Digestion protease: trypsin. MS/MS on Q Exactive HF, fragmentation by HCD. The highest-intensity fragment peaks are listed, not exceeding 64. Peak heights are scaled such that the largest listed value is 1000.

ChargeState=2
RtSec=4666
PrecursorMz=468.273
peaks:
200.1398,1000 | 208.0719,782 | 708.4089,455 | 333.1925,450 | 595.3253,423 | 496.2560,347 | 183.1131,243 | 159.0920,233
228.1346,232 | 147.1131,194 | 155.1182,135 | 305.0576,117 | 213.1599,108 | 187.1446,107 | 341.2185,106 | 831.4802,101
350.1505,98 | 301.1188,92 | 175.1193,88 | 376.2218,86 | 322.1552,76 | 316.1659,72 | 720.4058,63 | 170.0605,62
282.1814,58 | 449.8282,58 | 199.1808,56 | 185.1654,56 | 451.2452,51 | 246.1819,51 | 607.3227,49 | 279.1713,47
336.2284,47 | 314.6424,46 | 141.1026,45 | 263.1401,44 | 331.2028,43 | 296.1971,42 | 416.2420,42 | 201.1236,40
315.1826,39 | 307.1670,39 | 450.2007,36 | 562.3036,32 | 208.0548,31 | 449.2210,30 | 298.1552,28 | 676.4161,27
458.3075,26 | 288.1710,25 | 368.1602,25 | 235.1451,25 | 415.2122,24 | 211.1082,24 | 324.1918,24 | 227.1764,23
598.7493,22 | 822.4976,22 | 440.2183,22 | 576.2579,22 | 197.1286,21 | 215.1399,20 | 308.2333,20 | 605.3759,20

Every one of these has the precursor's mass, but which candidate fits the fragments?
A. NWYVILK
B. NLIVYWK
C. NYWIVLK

Option B.

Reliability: secure
Ions assigned: 147.1131 = y1, 333.1925 = y2, 496.2560 = y3, 595.3253 = y4, 708.4089 = y5, 228.1346 = b2, 341.2185 = b3, 315.1826 = y2-H2O, 316.1659 = y2-NH3, 211.1082 = b2-NH3, 324.1918 = b3-NH3, 200.1398 = a2, 185.1654 = int IV-CO, 199.1808 = int LI-CO, 213.1599 = int IV, 227.1764 = int LI, 235.1451 = int VY-CO, 263.1401 = int VY, 322.1552 = int YW-CO, 350.1505 = int YW, 376.2218 = int IVY, 449.2210 = int VYW, 562.3036 = int IVYW, 159.0920 = Imm-W